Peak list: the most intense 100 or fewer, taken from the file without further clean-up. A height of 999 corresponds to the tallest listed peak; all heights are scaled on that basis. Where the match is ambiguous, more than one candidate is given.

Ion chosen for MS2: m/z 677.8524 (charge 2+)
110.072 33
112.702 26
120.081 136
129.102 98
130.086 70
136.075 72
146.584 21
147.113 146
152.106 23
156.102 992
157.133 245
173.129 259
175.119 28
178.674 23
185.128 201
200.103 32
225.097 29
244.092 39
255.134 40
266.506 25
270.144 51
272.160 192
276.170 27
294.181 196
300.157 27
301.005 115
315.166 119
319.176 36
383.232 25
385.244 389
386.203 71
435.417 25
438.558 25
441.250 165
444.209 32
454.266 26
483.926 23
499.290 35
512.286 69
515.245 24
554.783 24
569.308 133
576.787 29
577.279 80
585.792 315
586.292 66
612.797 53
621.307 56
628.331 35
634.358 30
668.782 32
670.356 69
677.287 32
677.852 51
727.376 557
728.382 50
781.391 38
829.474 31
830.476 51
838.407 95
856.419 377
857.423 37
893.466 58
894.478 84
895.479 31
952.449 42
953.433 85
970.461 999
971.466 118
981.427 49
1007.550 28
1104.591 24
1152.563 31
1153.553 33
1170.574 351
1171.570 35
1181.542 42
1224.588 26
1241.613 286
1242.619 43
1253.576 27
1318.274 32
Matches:
  IAK[Lactyl]NEGTGAFFK (prob. 90%)
Modified residues: lactylation on K3
Elemental formula: C62H95N15O19
Monoisotopic mass: 1353.6929 Da
Share of listed intensity explained: 71%
Backbone bonds with an ion: 11 of 11
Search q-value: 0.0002
Measured neutral mass: 1353.690 Da
Stretches of unproven order: none
What each peak is: {"120.08": "F immonium", "129.10": "y1-H2O", "130.09": "y1-NH3", "147.11": "y1", "157.13": "a2", "185.13": "b2", "244.09": "internal-NE", "272.16": "internal-AK[Lactyl]", "276.17": "y2-H2O", "294.18": "y2", "315.17": "internal-K[Lactyl]N", "385.24": "b3", "386.20": "internal-AK[Lactyl]N", "441.25": "y3", "444.21": "internal-K[Lactyl]NE", "499.29": "b4", "512.29": "y4", "515.25": "internal-AK[Lactyl]NE", "569.31": "y5", "576.79": "y10-H2O^2", "577.28": "y10-NH3^2", "585.79": "y10^2", "586.29": "y10^2 iso1", "612.80": "y11-NH3^2", "621.31": "y11^2", "628.33": "b5", "670.36": "y6", "677.85": "parent^2", "727.38": "y7", "728.38": "y7 iso1", "838.41": "y8-H2O", "856.42": "y8", "857.42": "y8 iso1", "952.45": "y9-H2O", "953.43": "y9-NH3", "970.46": "y9", "971.47": "y9 iso1", "1152.56": "y10-H2O", "1153.55": "y10-NH3", "1170.57": "y10", "1171.57": "y10 iso1", "1224.59": "y11-NH3", "1241.61": "y11", "1242.62": "y11 iso1"}

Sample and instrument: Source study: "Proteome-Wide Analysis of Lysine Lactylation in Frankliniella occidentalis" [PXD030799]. Sample species: Frankliniella sp. BIOUG14947-G11. Survey of lysine lactylation across the proteome of the western flower thrips, a vector of plant viruses. Whole thrips proteins were digested and lactylated peptides were enriched with an anti-lactyllysine antibody; there are no experimental groups. Sample details: material: whole insect; extract: anti-lactyllysine immunoaffinity enrichment. Digestion of the proteins employed trypsin. Spectra from Q Exactive HF, fragmentation method HCD.